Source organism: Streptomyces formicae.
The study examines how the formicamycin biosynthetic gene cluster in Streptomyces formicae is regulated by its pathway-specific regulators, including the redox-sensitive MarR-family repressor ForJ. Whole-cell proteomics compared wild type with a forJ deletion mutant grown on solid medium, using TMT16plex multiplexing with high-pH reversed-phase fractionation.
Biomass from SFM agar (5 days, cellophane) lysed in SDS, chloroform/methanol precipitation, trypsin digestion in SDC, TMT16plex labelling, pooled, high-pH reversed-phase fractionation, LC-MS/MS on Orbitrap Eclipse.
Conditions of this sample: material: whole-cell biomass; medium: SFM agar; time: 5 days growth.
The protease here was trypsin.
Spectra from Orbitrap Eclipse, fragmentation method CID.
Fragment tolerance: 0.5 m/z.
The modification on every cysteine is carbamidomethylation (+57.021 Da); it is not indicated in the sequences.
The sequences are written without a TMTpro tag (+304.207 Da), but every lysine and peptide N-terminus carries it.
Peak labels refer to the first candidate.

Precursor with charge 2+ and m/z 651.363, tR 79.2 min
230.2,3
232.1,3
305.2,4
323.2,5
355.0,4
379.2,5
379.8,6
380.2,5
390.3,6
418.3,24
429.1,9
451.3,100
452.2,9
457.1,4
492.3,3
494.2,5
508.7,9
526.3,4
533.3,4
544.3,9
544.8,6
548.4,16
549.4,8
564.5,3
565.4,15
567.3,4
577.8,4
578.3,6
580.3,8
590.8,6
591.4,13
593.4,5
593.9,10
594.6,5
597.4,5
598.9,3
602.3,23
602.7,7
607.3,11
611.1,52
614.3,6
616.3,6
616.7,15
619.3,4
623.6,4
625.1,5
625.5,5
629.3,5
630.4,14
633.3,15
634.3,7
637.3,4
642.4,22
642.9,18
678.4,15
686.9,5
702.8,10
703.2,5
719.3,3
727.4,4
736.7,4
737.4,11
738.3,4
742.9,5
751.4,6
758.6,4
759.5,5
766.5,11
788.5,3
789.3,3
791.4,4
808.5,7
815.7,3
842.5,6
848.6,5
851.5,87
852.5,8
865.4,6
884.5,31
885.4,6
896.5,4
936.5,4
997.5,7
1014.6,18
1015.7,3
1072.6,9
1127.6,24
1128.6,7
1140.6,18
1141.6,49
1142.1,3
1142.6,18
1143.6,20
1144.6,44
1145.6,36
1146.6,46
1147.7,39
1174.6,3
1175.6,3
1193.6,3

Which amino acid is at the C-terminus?
Arginine, R.

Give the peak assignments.
a1 (390.3), b1 (418.3), y3 (451.3), y3+i (452.2), b2-NH3 or y4-H2O (548.4), b2 (565.4), p-H2O²⁺ (642.4), y6-H2O (719.3), y6 (737.4), y6+i (738.3), b5 (851.5), b5+i (852.5), y7 (884.5), y7+i (885.4), b6-NH3 (997.5), b6 (1014.6), b6+i (1015.7), b7 (1127.6), b7+i (1128.6)

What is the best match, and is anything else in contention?
  LFGNDYLR (0.99)

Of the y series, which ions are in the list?
y3, y6 and y7.

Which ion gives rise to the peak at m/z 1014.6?
m/z 1014.6 is due to b6, that is, the first 6 residues (LFGNDY), charge 1+.

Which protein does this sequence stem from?
FAD-dependent oxidoreductase (KY5_5986c, A0A291QHP9), residues 433 to 440.